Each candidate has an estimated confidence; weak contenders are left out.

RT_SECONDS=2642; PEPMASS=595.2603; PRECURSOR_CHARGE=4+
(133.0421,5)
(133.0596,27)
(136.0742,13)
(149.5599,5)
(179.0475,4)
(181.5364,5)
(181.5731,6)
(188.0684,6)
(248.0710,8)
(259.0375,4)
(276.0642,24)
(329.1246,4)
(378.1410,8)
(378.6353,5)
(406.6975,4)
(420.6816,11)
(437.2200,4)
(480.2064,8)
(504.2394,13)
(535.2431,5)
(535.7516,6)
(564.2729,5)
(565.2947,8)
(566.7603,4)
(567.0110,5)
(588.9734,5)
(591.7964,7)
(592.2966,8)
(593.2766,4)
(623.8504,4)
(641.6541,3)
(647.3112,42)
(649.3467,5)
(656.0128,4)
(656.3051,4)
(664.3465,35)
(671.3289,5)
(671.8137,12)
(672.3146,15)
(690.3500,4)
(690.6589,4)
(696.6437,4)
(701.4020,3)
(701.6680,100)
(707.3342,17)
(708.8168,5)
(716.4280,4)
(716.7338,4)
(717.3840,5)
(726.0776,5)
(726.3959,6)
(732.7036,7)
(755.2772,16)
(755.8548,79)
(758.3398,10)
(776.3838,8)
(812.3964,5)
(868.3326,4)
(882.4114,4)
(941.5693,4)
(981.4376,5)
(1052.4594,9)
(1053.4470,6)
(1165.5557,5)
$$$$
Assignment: DC(cam)YC(cam)RIPAC(cam)IAGERRYGTC(cam)
Confidence: 0.99
PTMs: carbamidomethylation on C2, carbamidomethylation on C4, carbamidomethylation on C9 and carbamidomethylation on C19
Intensity explained: 61%
Bonds covered: 10 of 18
Protein: Neutrophil defensin 3 (DEFA3, P59666)
Residues: 65-83
Observed mass: 2377.012 Da
Order not shown by the fragments: D1-C2, C4-R5, A11-E13, R14-T18
Ions assigned:
- y1, 179.0475
- y6, 812.3964
- y6^2, 406.6975
- y9^2, 535.2431
- y10^2, 591.7964
- y11^2, 671.8137
- y12^2, 707.3342
- y13^2, 755.8548
- y13^3, 504.2394
- y16^3, 647.3112
- y17^3, 701.6680
- b2, 276.0642
- b5, 755.2772
- b5^2, 378.1410
- b6, 868.3326
- y8-NH3, 981.4376
- y9-NH3, 1052.4594
- y10-NH3, 1165.5557
- a2, 248.0710
- YC(cam)R internal, 480.2064
- Imm-Y, 136.0742
- y10^2+i, 592.2966
- y11^2+i, 672.3146

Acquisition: The material is from Homo sapiens. Experimental condition: material: tear fluid; extract: endogenous peptides (10 kDa filtrate). Note that the peptides were measured with no protease digestion. Spectra were acquired by HCD fragmentation; the instrument was Orbitrap Eclipse.